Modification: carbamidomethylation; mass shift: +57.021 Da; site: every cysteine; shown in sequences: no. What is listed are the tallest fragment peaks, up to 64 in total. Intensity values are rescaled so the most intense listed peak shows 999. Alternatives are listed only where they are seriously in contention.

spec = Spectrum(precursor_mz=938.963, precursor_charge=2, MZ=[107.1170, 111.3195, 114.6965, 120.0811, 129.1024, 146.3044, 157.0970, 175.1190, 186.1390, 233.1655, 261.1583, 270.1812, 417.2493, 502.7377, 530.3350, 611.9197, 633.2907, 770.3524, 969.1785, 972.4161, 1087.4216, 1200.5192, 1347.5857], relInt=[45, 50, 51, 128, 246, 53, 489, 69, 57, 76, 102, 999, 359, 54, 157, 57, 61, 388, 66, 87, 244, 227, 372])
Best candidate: [Carbamyl]-ILFIFIDSDHTDNQR - high, 90%
Formula: C83H125N23O27
Matched intensity: 90%
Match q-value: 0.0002
Protein: Protein disulfide-isomerase (P4HB, P07237)
Residues: 286-300
Taxon: Homo sapiens
Peak identities: 120.0811 Imm-F | 129.1024 a1 | 157.0970 b1 | 175.1190 y1 | 233.1655 int. LF-CO | 261.1583 int. LF | 270.1812 b2 | 417.2493 b3 | 530.3350 b4 | 633.2907 y5 | 770.3524 y6 | 972.4161 y8 | 1087.4216 y9 | 1200.5192 y10 | 1347.5857 y11

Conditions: Organism(s): Homo sapiens. Digestion protease: trypsin. Data were collected on Q Exactive. Multiply charged fragments may be listed at their singly charged m/z, since the data were charge-deconvoluted.